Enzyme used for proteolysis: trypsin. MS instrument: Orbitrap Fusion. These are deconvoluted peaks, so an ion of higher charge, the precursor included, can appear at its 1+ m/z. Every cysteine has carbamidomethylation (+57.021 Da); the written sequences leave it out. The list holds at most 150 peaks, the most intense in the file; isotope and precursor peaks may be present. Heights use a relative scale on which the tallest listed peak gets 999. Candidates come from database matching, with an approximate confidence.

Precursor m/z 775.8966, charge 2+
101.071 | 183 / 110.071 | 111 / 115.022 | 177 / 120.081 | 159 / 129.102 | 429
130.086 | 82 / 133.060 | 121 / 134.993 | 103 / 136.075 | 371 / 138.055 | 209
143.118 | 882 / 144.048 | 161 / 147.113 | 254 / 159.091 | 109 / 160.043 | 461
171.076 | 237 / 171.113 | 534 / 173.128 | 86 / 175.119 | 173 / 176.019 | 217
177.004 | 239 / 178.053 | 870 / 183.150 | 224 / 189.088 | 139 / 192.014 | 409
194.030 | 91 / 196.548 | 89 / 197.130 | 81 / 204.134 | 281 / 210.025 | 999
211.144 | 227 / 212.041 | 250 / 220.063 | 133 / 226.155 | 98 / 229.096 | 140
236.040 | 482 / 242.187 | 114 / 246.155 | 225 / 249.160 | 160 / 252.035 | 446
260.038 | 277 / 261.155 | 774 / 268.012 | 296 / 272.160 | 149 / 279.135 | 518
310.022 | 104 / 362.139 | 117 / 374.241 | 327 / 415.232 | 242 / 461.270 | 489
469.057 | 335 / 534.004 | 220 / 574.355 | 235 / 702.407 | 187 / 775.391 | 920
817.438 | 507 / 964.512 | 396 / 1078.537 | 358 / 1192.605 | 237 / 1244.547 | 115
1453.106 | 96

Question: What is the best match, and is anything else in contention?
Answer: {"GLTSNNFDQLSLGGK": "high, 99%"}

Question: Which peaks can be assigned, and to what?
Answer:
m/z 101.07: imm(Q)
m/z 120.08: imm(F)
m/z 129.10: y_1-H2O
m/z 130.09: y_1-NH3
m/z 143.12: a_2
m/z 147.11: y_1
m/z 171.11: b_2
m/z 204.13: y_2
m/z 261.16: y_3
m/z 272.16: b_3
m/z 374.24: y_4
m/z 461.27: y_5
m/z 574.36: y_6
m/z 702.41: y_7
m/z 817.44: y_8
m/z 964.51: y_9
m/z 1078.54: y_10
m/z 1192.61: y_11

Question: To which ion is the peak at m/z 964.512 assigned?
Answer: The ion y_9 gives the peak at m/z 964.512; it corresponds to the last 9 residues (FDQLSLGGK), charge 1+.

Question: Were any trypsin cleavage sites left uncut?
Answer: There are none.

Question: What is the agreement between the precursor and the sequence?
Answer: Calc. m/z 775.8941, error +3.2 ppm.